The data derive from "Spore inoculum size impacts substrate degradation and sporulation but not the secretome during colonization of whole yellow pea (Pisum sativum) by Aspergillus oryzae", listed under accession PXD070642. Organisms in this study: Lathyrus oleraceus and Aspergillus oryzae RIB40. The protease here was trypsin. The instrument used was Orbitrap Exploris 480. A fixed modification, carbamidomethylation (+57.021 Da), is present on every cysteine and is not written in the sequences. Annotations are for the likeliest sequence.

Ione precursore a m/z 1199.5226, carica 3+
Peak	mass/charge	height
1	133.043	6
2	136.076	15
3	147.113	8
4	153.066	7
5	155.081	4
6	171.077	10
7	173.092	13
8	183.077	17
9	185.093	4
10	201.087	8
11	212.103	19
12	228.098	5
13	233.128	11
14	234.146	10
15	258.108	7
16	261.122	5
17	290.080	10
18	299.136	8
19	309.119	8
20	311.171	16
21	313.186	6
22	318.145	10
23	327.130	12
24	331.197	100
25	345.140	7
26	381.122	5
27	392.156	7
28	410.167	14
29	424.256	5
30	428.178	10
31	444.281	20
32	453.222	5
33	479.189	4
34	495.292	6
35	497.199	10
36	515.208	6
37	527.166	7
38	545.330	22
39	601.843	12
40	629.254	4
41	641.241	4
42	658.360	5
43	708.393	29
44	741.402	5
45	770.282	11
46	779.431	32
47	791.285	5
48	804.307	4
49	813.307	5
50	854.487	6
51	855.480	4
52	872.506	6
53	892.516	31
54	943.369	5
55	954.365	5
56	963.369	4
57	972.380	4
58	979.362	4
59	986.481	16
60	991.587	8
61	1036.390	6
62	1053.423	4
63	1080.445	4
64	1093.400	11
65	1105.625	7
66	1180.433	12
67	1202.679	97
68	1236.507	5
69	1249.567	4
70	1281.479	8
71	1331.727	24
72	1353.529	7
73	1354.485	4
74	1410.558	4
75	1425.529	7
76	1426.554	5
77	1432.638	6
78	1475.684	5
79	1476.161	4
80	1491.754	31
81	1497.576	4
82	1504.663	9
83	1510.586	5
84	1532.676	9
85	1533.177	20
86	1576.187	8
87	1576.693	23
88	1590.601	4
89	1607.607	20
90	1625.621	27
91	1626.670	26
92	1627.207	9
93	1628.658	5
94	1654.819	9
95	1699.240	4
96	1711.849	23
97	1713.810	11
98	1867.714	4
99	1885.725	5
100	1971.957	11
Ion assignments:
147.113  y1
234.146  y2
331.197  y3
444.281  y4
545.330  y5
708.393  y6
779.431  y7
892.516  y8
991.587  y9
1105.625  y10
1202.679  y11
601.843  y11²⁺
1331.727  y12
1491.754  y13
1654.819  y14
1711.849  y15
1971.957  y17
986.481  y17²⁺
1249.567  y21²⁺
1532.676  y27²⁺
1576.187  y28²⁺
201.087  b2
258.108  b3
345.140  b4
1236.507  b13
1510.586  b15
1625.621  b16
813.307  b16²⁺
1885.725  b18
943.369  b18²⁺
1053.423  b20²⁺
313.186  y3-H2O
183.077  b2-H2O
327.130  b4-H2O
428.178  b5-H2O
515.208  b6-H2O
629.254  b8-H2O
1607.607  b16-H2O
804.307  b16-H2O²⁺
1867.714  b18-H2O
963.369  b19-NH3²⁺
173.092  a2
185.093  PS internal
212.103  PN internal
233.128  PY-CO internal
261.122  PY internal
290.080  CE internal
311.171  PNV internal
318.145  PYG internal
381.122  GYC internal
424.256  PNVL internal
495.292  PNVLA internal
527.166  HCND internal
641.241  PYGYC internal
658.360  PNVLAY internal
770.282  PYGYCE internal
133.043  imm C(cam)
136.076  imm Y
1533.177  y27²⁺ 13C
1576.693  y28²⁺ 13C
Rank 1: EAGSTSGGSTTYHCNDPYGYCEPNVLAYTLPSK, almost certain, 99%
PTMs: only the fixed ones
Formula: C154H226N40O56S2
Calculated mass: 3595.5508 Da
Precursor error: -1.3 ppm
Share of listed intensity explained: 76%
Bond coverage: 24 of 32
Source protein: Neutral protease 2 (AO090010000493, P46076)
Position in protein: 240-272
Species: Aspergillus oryzae
Precursor neutral mass: 3595.546 Da